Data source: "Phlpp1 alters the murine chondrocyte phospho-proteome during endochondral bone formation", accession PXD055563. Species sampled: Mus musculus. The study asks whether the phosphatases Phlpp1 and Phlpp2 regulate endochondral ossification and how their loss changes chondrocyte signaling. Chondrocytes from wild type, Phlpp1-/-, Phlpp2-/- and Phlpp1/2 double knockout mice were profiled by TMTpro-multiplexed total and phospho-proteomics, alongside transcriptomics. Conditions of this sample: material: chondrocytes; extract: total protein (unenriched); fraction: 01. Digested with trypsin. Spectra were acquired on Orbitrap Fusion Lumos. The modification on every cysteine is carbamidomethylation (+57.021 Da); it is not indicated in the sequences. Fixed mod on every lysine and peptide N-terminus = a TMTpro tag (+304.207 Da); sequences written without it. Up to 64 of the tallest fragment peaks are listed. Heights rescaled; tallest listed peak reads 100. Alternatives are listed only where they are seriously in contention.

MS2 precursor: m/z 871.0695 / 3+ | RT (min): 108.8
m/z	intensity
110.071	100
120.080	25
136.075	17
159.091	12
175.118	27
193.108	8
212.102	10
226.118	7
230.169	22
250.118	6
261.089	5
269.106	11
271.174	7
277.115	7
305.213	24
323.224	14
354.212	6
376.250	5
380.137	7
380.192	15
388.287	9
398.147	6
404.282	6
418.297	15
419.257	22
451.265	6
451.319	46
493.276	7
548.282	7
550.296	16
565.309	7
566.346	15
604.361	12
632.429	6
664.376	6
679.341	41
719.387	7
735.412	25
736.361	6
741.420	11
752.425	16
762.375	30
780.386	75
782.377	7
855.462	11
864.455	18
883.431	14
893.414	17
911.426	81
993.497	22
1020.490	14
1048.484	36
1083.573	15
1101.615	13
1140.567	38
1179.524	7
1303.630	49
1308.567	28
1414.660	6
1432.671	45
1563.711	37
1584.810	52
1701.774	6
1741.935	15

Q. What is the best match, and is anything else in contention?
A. NMETMHMEYFEEAVNYLR
Confidence in the match: almost certain, 99%

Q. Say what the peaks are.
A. imm. H = 110.071; b5+ = 911.426; b4+ = 780.386; y10+ = 1303.630; y11+ = 1432.671; b3+ = 679.341; y9+ = 1140.567; y12+ = 1563.711; b6+ = 1048.484; b4-H2O+ = 762.375; b8+ = 1308.567; y1+ = 175.118; imm. F = 120.080; y6+ = 735.412; whole tag = 305.213; y8+ = 993.497; b1+ = 419.257; y7+ = 864.455; imm. Y = 136.075; b5-H2O+ = 893.414; b2+ = 550.296; a6+ = 1020.490; a5+ = 883.431; int MH = 269.106; b7+ = 1179.524; y4-NH3+ = 548.282; y2-NH3+ = 271.174; y4+ = 565.309; int HME-H2O = 380.137; y3+ = 451.265; y5+ = 664.376; int HME = 398.147; y11-H2O+ = 1414.660; int ME = 261.089

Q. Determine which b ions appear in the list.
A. b1, b2, b3, b4, b5, b6, b7 and b8.

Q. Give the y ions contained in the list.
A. y1, y3, y4, y5, y6, y7, y8, y9, y10, y11 and y12.

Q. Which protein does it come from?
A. Acyl-coenzyme A thioesterase 1 (Acot1, O55137), residues 199 to 216.